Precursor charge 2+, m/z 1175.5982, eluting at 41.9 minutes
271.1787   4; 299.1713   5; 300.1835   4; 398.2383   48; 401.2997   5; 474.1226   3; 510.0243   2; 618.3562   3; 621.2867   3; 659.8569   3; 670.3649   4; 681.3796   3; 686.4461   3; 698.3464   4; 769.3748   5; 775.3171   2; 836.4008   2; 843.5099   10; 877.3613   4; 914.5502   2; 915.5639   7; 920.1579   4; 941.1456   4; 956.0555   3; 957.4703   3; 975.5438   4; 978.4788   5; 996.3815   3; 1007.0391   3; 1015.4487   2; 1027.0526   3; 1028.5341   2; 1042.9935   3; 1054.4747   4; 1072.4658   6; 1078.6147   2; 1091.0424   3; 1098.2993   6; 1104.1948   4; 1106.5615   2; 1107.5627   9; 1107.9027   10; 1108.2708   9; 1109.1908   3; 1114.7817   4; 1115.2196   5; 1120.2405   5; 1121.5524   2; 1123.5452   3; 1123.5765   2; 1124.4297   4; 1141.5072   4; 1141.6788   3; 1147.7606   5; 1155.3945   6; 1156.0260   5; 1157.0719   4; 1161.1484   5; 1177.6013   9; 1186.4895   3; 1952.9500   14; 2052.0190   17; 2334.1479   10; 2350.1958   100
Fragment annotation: 271.1787 -> a2, 299.1713 -> b2, 398.2383 -> b3, 769.3748 -> b6, 843.5099 -> y8, 914.5502 -> y9, 1952.9500 -> y17, 2052.0190 -> y18, 2350.1958 -> precursor
Leading candidate: [Carbamidomethyl]-IQVPNC[Carbamidomethyl]DEIFYAGTGNLLLR
Reliability: low, 40%
Other possibilities: none
Neutral mass: 2349.182 Da

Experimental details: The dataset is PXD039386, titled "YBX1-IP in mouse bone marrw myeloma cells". The biological material was derived from Mus musculus. Experimental condition: material: bone marrow myeloma cells; treatment: immunoprecipitation with anti-YBX1 antibody; extract: YBX1 immunoprecipitate, in-gel trypsin digest. Protease for the digest: trypsin. Instrument: Q Exactive HF; fragmentation: CID.